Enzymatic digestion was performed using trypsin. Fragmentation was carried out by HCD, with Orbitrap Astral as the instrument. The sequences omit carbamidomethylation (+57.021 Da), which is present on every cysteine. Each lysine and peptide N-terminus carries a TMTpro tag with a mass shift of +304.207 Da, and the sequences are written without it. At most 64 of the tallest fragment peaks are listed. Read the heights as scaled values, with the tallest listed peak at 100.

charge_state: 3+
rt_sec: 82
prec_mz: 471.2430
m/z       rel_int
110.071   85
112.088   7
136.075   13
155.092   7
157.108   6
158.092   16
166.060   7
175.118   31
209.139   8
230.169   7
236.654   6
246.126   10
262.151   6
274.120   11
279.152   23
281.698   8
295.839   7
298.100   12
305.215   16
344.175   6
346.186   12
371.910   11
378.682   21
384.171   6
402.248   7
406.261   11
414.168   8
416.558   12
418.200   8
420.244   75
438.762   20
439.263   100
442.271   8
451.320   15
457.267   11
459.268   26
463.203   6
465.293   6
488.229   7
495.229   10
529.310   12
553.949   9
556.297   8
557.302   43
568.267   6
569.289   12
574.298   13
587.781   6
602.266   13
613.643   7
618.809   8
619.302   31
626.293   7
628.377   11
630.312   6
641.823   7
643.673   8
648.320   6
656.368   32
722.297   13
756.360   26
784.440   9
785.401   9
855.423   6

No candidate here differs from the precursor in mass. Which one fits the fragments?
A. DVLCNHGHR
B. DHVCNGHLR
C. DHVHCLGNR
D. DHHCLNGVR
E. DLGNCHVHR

Which one? C, DHVHCLGNR.

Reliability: 99%
Fragment assignments: y1 +R = 175.118 | y3 +GN = 346.186 | y4 +L = 459.268 | y5 +C = 619.302 | y6 +H = 756.360 | y6 2+ = 378.682 | y7 +V = 855.423 | b1 +D = 420.244 | b2 +H = 557.302 | b2 2+ = 279.152 | b3 +V = 656.368 | y1-H2O = 157.108 | y1-NH3 = 158.092 | y5-NH3 = 602.266 | y8-NH3 2+ = 488.229 | a2 = 529.310 | a3 = 628.377 | int. CL-CO = 246.126 | int. CL = 274.120 | immonium H = 110.071 | immonium R-NH3 = 112.088 | whole tag = 305.215